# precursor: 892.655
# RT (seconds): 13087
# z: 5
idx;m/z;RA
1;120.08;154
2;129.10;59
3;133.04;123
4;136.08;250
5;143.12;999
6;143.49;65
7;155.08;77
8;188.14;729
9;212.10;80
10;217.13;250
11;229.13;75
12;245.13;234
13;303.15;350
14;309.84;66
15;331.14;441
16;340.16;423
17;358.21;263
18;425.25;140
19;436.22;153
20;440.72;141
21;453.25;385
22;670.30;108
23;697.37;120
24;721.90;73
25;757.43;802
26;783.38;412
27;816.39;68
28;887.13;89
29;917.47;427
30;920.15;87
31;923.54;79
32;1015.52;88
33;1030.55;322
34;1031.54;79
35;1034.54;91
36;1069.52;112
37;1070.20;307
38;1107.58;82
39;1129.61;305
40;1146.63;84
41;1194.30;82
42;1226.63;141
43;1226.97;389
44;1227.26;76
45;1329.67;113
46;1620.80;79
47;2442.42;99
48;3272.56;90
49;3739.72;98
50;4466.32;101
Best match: [Carbamidomethyl]-LC[Carbamidomethyl]PGGQLPFLLYGTEVHTDTNKIEEFLEAVLC[Carbamidomethyl]PPRYPK
Posterior probability: 40%
Competing matches: another sequence or form 60%
Observed mass: 4458.239 Da
Annotation: 143.12 a1, 757.43 y6, 331.14 b2, 917.47 y7, 340.16 internal PGGQ, 783.38 b7, 453.25 internal PGGQL, 303.15 a2, 1030.55 y8, 1129.61 y9, 358.21 internal LPF, 136.08 immonium Y, 217.13 internal PF-CO, 245.13 internal PF, 120.08 immonium F, 133.04 immonium C(cam), 670.30 b6, 212.10 internal PGG, 155.08 internal PG, 721.90 y12(2+), 129.10 y1-H2O

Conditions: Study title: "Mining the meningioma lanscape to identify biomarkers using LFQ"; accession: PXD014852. The sample was prepared from Homo sapiens. Sample details: material: brain tumor tissue; clinical group: meningioma. The digesting enzyme was trypsin. Instrument: Q Exactive (fragmentation by HCD).